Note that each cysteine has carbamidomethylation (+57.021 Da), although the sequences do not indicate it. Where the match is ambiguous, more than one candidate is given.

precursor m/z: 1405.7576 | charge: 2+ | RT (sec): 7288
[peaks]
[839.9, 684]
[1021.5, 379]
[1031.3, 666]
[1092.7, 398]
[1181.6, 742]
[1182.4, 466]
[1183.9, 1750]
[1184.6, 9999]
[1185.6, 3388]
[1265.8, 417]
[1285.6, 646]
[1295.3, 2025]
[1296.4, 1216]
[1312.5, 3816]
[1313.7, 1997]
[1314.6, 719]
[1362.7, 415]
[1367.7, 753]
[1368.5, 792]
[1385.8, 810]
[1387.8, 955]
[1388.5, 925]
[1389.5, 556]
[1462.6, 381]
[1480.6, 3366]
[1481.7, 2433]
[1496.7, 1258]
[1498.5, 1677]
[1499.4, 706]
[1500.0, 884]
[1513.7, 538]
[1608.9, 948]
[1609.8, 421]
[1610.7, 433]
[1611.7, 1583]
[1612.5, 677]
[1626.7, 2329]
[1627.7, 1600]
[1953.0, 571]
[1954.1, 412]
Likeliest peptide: TISSSLAVVDLIDAIQPGCINYDLVK[Label:13C(6)]
Estimated probability: 60%
Lower-ranked matches: none
Precursor neutral mass: 2809.501 Da
Ion assignments: 1184.6 is y10, 1312.5 is y11, 1496.7 is y13, 1611.7 is y14, 1953.0 is y17, 1385.8 is b14, 1498.5 is b15, 1626.7 is b16, 1181.6 is b12-H2O, 1367.7 is b14-H2O, 1480.6 is b15-H2O, 1608.9 is b16-H2O, 1182.4 is b12-H2O isotope, 1185.6 is y10 isotope, 1313.7 is y11 isotope, 1481.7 is b15-H2O isotope, 1499.4 is b15 isotope, 1627.7 is b16 isotope, 1954.1 is y17 isotope

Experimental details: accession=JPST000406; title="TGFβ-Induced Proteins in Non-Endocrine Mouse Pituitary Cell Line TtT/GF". Sampled organism(s): Mus musculus. Experimental condition: strain: TtT/GF; material: cultured cells; silac mix: vehicle (light) and SB431542 TGFβ receptor I inhibitor (heavy); fraction: fraction 2. Proteolysis: trypsin. Data acquired on LTQ Orbitrap. Low-resolution MS/MS; allow 0.5 m/z on fragment masses.